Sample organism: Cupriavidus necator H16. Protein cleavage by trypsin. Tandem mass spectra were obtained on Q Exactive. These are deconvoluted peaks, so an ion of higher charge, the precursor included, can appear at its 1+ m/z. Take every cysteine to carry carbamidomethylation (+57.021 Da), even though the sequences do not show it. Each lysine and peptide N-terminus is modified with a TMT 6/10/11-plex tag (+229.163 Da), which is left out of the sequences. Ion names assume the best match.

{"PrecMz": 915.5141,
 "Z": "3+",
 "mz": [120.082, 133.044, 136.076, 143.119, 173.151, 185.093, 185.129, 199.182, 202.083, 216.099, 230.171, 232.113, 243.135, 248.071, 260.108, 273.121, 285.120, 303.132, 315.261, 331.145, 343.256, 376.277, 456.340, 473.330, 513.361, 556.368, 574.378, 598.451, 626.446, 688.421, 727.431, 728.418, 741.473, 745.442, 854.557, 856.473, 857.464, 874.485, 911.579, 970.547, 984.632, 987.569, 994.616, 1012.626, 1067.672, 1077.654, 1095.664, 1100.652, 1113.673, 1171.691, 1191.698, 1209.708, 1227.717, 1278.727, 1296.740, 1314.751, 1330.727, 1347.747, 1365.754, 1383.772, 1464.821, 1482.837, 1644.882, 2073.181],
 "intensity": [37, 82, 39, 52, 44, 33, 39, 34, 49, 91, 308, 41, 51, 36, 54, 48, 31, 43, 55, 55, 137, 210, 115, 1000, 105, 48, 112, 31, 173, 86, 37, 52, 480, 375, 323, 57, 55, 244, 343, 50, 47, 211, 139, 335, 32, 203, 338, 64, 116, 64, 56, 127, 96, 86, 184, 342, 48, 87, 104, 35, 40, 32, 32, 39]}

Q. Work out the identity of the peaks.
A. 376.28 [y(1) +K], 473.33 [y(2) +P], 574.38 [y(3) +T], 688.42 [y(4) +N], 745.44 [y(5) +G], 874.49 [y(6) +E], 987.57 [y(7) +L], 1100.65 [y(8) +I], 1171.69 [y(9) +A], 343.26 [b(1) +I], 456.34 [b(2) +I], 513.36 [b(3) +G], 626.45 [b(4) +I], 741.47 [b(5) +D], 854.56 [b(6) +L], 911.58 [b(7) +G], 1012.63 [b(8) +T], 1113.67 [b(9) +T], 1227.72 [b(10) +N], 1314.75 [b(11) +S], 1644.88 [b(14) +CVA], 556.37 [y(3)-H2O], 727.43 [y(5)-H2O], 728.42 [y(5)-NH3], 856.47 [y(6)-H2O], 857.46 [y(6)-NH3], 970.55 [y(7)-NH3], 994.62 [b(8)-H2O], 1095.66 [b(9)-H2O], 1209.71 [b(10)-H2O], 1296.74 [b(11)-H2O], 315.26 [a(1)], 598.45 [a(4)], 984.63 [a(8)], 185.13 [internal AI], 202.08 [internal NS], 216.10 [internal TN], 232.11 [internal CV-CO], 243.14 [internal LE], 248.07 [internal SC], 260.11 [internal CV], 273.12 [internal GNT], 285.12 [internal TNS-H2O], 303.13 [internal TNS], 331.15 [internal CVA], 133.04 [C(cam) immonium], 230.17 [intact tag]

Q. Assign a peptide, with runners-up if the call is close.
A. IIGIDLGTTNSCVAILEGNTPK (secure)

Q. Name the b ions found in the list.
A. b1, b2, b3, b4, b5, b6, b7, b8, b9, b10, b11 and b14.